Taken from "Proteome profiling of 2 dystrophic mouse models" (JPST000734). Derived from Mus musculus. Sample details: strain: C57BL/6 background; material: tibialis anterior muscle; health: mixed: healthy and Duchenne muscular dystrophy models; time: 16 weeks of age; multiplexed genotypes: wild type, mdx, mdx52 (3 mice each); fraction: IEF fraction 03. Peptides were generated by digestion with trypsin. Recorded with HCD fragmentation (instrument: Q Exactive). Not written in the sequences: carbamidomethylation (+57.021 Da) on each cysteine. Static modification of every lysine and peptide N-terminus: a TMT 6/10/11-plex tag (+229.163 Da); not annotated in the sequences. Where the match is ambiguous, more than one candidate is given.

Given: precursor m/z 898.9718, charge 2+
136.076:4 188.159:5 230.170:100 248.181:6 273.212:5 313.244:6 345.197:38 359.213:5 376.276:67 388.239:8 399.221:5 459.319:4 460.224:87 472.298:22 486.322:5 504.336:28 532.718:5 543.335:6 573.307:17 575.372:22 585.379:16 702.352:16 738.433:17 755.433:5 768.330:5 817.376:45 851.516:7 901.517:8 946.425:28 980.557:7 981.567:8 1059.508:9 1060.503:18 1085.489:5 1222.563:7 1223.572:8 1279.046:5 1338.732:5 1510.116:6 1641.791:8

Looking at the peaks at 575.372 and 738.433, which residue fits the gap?
The distance between the peaks is 163.061, which fits the residue mass of tyrosine (Y), 163.063.

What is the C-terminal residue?
It is lysine (K).

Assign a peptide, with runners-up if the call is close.
DDLEDELYAQK, probability 0.99

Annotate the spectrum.
imm(Y) 136.076, cleaved tag 230.170, b1 345.197, y1 376.276, b2 460.224, y2-H2O 486.322, y2 504.336, b3 573.307, y3 575.372, b4 702.352, y4 738.433, b5 817.376, y5 851.516, b6 946.425, y6 980.557, y6 M+1 981.567, b7 1059.508, b8 1222.563, b8 M+1 1223.572

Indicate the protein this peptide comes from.
Tropomyosin alpha-3 chain (Tpm3, P21107), residues 255 to 265 (not unique: other genes encoding it, 1).

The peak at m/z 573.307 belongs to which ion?
That peak, m/z 573.307, is b3: the first 3 residues (DDL), charge 1+.